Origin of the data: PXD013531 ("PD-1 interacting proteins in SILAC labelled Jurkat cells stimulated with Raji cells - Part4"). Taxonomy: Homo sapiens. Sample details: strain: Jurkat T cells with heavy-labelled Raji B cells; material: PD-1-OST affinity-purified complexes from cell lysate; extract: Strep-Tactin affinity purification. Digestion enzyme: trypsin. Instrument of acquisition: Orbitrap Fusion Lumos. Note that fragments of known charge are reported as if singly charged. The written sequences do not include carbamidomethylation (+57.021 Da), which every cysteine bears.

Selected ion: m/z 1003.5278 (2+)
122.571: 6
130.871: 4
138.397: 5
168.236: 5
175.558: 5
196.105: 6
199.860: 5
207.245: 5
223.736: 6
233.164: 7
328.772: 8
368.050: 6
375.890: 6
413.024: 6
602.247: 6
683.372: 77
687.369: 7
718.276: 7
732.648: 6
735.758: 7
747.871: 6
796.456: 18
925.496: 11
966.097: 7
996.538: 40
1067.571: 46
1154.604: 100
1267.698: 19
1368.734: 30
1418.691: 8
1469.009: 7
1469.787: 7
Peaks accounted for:
ion	m/z
y(12)	1154.604
y(7)	683.372
y(11)	1067.571
y(10)	996.538
y(14)	1368.734
y(13)	1267.698
y(8)	796.456
y(9)	925.496
y(15)	1469.787
a(2)	233.164
Proposed sequence: FLEFTTLSAAELPGSSAVR(+10) (prob. 0.99)
PTMs: a heavy SILAC label on R19; Formula: C84[13C]6H142N18[15N]4O29; Precursor error: +0.7 ppm; Matched intensity: 73%; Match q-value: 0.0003; From protein: Raftlin (RFTN1, Q14699); Protein positions: 40-58; Observed mass: 2005.041 Da